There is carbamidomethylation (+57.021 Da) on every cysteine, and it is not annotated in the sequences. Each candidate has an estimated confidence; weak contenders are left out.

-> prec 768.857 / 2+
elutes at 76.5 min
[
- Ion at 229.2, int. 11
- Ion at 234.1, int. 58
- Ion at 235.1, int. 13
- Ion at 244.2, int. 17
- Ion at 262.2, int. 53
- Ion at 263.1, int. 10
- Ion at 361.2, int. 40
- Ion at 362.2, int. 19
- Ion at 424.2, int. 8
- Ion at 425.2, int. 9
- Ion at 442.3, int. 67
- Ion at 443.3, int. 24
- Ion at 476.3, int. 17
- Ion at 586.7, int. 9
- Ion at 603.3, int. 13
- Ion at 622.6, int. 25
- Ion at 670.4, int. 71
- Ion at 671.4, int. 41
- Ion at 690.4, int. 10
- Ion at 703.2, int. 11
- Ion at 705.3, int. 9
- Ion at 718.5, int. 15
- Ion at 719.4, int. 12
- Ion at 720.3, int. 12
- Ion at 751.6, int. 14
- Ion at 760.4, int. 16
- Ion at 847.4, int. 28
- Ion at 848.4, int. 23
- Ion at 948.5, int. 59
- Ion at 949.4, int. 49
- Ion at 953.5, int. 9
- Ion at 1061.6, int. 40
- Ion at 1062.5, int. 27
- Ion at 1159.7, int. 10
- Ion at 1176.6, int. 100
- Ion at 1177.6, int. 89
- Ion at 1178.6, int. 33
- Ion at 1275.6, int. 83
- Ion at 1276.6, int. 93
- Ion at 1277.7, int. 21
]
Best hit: NFVDLTEDTEEPK
Chance of being right: 0.99
Other contenders: n/a
Elemental formula: C66H101N15O27 | Calculated mass: 1535.6991 Da | From protein: Bromodomain-containing protein 7 (BRD7, Q9NPI1) | Protein positions: 627-639 | Measured neutral mass: 1535.699 Da
Fragment matches: a2 234.1; b2-H2O or y2 244.2; b2 262.2; b3 361.2; y7²⁺ 424.2; b4 476.3; y5 603.3; b6 690.4; y6 718.5; y7 847.4; y8 948.5; y9 1061.6; y9 13C 1062.5; y10 1176.6; y10 13C 1177.6; y11 1275.6

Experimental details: Sample from Homo sapiens. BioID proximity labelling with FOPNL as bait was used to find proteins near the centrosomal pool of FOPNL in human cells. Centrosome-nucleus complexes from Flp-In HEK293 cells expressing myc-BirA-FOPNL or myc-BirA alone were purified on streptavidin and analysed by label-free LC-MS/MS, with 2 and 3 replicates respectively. Experimental condition: strain: HEK293 Flp-In T-REx; material: centrosome-nucleus complexes; extract: streptavidin pull-down (BioID). Proteins were digested with trypsin. Acquired on Orbitrap Fusion with CID. MS2 resolution: low (0.5 m/z tolerance).